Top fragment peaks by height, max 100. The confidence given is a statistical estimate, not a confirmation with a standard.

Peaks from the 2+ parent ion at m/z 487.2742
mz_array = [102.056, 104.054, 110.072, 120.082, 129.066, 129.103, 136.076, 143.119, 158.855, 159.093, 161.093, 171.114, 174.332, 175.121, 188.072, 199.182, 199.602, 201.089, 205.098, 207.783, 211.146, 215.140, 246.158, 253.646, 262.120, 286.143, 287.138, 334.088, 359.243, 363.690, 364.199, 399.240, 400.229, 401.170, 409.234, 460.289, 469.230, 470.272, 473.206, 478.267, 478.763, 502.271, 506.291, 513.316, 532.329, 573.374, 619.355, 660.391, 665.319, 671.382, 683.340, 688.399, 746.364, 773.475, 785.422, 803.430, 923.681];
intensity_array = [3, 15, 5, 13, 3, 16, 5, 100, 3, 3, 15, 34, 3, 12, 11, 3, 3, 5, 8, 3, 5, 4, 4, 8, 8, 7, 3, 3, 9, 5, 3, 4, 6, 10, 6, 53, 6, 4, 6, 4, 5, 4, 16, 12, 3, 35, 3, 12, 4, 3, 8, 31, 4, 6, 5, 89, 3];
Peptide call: GLDDITLAR (confidence 0.99)
Mods: none; Formula: C41H72N12O15; Theoretical neutral mass: 972.5240 Da; Share of listed intensity explained: 61%; Bond coverage: 7 of 8; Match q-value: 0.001; Termini: one end was not made by the enzyme; Residues the ladder does not order: G1-L2
Labelled peaks:
143.119	a2
171.114	b2
175.121	y1
215.140	int(IT)
246.158	y2
286.143	b3
359.243	y3
401.170	b4
460.289	y4
478.267	precursor-H2O++
478.763	precursor-NH3++
573.374	y5
671.382	y6-NH3
688.399	y6
785.422	y7-H2O
803.430	y7

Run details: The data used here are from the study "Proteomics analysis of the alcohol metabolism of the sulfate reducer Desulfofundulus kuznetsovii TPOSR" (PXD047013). The sample is from Desulfofundulus sp. TPOSR. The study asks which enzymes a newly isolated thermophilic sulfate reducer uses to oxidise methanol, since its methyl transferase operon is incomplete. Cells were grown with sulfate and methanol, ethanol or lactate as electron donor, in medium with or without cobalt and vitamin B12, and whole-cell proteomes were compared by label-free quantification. Recorded for this sample: strain: TPOSR (DSM 110707); genome: GCF_011393055.1; material: cells; treatment: methanol (20 mM) as electron donor; time: mid-exponential phase. Digested with trypsin. Fragment spectra were generated by HCD and measured on Orbitrap Exploris 480.